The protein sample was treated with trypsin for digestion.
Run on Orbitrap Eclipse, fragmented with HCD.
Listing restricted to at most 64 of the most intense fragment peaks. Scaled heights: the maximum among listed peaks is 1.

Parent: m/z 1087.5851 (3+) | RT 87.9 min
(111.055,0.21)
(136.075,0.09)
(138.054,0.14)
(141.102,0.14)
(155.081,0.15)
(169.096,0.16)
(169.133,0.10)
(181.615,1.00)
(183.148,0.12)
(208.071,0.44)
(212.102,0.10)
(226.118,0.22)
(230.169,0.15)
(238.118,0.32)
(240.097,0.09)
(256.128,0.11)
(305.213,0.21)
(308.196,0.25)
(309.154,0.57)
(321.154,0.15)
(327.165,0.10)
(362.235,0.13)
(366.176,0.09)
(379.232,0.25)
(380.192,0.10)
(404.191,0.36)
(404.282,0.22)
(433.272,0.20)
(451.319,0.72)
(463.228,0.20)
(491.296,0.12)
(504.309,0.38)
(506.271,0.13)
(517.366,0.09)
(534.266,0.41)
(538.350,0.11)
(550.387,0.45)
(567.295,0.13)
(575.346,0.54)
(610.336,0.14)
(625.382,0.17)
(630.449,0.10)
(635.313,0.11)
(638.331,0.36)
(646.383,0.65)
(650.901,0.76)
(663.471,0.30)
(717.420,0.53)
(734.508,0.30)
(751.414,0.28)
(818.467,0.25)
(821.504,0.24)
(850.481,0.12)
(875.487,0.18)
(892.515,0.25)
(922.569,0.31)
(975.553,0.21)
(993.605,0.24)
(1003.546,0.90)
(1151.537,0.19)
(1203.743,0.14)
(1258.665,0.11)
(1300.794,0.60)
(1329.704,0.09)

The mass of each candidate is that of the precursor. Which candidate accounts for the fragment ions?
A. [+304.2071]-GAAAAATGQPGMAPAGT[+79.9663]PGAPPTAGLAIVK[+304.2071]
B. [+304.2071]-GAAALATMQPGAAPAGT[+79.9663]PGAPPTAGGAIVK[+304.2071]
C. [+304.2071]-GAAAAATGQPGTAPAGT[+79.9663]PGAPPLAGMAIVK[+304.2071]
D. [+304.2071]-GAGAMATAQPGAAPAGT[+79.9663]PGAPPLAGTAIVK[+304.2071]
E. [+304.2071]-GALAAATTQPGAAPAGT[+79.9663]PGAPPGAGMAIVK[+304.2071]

Option C. Per candidate, the matched b and y ions number 13 for A, 8 for B, 20 for C, 6 for D and 8 for E.

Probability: 0.98
Marked peaks: 141.102 = internal AP-28, 155.081 = internal PG, 169.096 = internal AP, 226.118 = internal QP, 238.118 = internal PGT-18, 256.128 = internal PGT, 305.213 = cleaved tag, 308.196 = internal PPL, 327.165 = internal PGTA, 362.235 = b1, 379.232 = internal APPL, 433.272 = b2, 451.319 = y1, 504.309 = b3, 550.387 = y2, 567.295 = internal PPLAGM, 575.346 = b4, 646.383 = b5, 650.901 = y10(2+), 663.471 = y3, 717.420 = b6, 734.508 = y4, 818.467 = b7, 875.487 = b8, 922.569 = y6, 975.553 = a9, 993.605 = y7, 1003.546 = b9, 1203.743 = y9, 1258.665 = b12, 1300.794 = y10, 1329.704 = b13